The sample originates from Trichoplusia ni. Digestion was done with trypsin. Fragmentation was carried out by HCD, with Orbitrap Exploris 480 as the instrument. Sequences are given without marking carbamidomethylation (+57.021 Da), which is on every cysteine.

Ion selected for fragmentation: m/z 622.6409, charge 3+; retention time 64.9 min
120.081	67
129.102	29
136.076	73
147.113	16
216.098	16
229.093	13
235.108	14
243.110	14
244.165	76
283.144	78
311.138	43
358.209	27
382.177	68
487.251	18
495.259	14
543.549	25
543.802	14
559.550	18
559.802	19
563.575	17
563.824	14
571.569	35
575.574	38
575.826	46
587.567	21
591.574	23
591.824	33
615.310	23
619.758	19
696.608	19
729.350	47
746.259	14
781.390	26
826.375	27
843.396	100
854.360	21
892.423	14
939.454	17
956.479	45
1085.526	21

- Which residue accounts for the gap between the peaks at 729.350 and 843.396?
  The residue mass of asparagine (N) is 114.043, which matches the gap of 114.046.

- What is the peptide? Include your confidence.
  FYALTNAEINNQENPK, 99%

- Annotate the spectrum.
  y1 147.113
y2 244.165
y3 358.209
y4 487.251
y5 615.310
y6 729.350
y7 843.396
y8 956.479
y9 1085.526
b2 311.138
b3 382.177
b4 495.259
b7 781.390
y1-H2O 129.102
y7-NH3 826.375
y8-NH3 939.454
b8-H2O 892.423
a2 283.144
int. TN 216.098
int. NN 229.093
int. YA 235.108
int. NQ 243.110
imm F 120.081
imm Y 136.076